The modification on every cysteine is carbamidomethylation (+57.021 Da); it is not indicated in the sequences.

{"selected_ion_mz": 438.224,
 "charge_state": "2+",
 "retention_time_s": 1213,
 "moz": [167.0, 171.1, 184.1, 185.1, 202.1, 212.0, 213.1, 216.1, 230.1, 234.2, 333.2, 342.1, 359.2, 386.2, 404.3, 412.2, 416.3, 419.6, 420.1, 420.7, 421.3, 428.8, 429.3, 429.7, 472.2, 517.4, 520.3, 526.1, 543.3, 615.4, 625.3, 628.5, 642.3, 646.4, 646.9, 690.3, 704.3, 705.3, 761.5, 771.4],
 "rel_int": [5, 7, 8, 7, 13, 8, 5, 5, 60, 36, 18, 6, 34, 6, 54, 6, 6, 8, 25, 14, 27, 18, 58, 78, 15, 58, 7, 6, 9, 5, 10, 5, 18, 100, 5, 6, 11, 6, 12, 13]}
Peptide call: NDEIAVSK
Confidence: almost certain
Modifications: none
Cleavages seen: 6 of 7
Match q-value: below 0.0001
Source protein: Assimilatory sulfite reductase (ferredoxin) (AB1Y20_008650, A0AB34IV53)
Assignments: {"y2": 234.2, "y3": 333.2, "y4": 404.3, "y5": 517.4, "y6": 646.4, "y7": 761.5, "b2": 230.1, "b3": 359.2, "b4": 472.2, "b5": 543.3, "b6": 642.3, "y2-H2O": 216.1, "y4-H2O": 386.2, "y6-H2O": 628.5, "b2-H2O": 212.0, "b3-NH3": 342.1, "b5-NH3": 526.1, "b6-NH3": 625.3, "a2": 202.1, "parent-H2O^2": 429.7}

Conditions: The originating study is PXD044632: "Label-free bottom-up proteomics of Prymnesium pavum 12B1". Origin (species): Prymnesium parvum. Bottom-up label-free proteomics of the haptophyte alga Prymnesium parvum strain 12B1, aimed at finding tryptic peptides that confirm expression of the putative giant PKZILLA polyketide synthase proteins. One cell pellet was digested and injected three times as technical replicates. Sample details: strain: 12B1; material: lyophilized cell pellet; extract: tryptic peptides (urea/SDS lysate). The protease here was trypsin. Acquired on Orbitrap Fusion with CID. Fragment tolerance: 0.5 m/z.